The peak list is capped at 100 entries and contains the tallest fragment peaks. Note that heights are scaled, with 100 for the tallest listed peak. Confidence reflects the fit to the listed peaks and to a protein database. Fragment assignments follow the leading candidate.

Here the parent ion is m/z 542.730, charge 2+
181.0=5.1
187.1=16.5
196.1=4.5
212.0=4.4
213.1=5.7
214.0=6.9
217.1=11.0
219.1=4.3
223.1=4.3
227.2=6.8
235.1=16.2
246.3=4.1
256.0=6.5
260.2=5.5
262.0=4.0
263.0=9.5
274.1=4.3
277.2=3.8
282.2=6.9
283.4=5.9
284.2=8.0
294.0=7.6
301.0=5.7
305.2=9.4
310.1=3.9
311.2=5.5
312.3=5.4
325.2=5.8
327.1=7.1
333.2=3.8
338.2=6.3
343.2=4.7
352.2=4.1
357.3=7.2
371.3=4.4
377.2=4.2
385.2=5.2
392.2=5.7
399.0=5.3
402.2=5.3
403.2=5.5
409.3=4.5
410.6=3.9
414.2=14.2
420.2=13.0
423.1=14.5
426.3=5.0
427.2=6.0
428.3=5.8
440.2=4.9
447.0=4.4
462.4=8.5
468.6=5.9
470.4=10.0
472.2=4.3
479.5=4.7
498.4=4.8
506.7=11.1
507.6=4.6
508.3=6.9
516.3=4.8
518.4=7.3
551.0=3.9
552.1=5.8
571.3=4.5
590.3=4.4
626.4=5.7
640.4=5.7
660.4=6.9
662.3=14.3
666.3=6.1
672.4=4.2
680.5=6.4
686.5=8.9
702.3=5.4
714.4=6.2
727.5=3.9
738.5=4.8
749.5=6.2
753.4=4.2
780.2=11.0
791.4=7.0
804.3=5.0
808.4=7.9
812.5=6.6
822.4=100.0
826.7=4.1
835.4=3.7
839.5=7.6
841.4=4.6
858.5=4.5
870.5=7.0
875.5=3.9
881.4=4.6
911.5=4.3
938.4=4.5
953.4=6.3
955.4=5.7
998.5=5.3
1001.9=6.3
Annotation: 305.2 [y_3], 420.2 [y_4], 662.3 [y_6], 822.4 [y_7], 953.4 [y_8], 263.0 [b_2], 423.1 [b_3], 552.1 [b_4], 780.2 [b_6], 938.4 [b_8], 402.2 [y_4-H2O], 804.3 [y_7-H2O], 235.1 [a_2]
Interpretation: MMC[+57.0215]ELDGTK
ID confidence: 99%
Modifications: carbamidomethylation on C3
Molecular formula: C42H73N11O16S3
Cleavages seen: 7 of 8
Measured neutral mass: 1083.445 Da
Residues whose order the peaks leave open: G7-T8

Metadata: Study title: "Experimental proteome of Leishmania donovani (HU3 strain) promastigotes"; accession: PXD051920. The material is from Leishmania donovani. Sample details: strain: HU3; material: promastigote cells; time: mid-logarithmic growth phase; medium: RPMI with 10% fetal bovine serum and hemin. Proteins were proteolysed with trypsin. The instrument in this experiment was LTQ Orbitrap Velos. MS2 resolution: low (0.5 m/z tolerance).